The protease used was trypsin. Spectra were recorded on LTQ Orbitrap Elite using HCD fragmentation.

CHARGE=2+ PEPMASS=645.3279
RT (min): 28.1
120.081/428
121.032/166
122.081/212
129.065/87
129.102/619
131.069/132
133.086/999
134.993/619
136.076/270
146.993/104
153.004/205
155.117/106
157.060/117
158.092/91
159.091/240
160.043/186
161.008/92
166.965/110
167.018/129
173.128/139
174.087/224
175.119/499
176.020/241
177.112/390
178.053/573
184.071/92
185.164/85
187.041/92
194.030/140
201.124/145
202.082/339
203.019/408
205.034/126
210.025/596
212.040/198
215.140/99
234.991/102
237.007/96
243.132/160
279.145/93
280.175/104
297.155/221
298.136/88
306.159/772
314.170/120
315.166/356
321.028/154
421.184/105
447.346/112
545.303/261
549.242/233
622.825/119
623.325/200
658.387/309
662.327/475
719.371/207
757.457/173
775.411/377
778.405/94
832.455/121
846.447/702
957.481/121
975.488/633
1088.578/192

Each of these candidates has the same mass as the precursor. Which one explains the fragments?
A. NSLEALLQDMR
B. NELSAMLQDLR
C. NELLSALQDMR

Answer: A
Tally of matched b and y ions: 11 for A, 3 for B and 5 for C.

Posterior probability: 99%
Assigned peaks:
m/z 175.119: y1
m/z 306.159: y2
m/z 421.184: y3
m/z 549.242: y4
m/z 662.327: y5
m/z 775.411: y6
m/z 846.447: y7
m/z 975.488: y8
m/z 1088.578: y9
m/z 202.082: b2
m/z 315.166: b3
m/z 158.092: y1-NH3
m/z 957.481: y8-H2O
m/z 184.071: b2-H2O
m/z 297.155: b3-H2O
m/z 298.136: b3-NH3
m/z 174.087: a2
m/z 314.170: LEA internal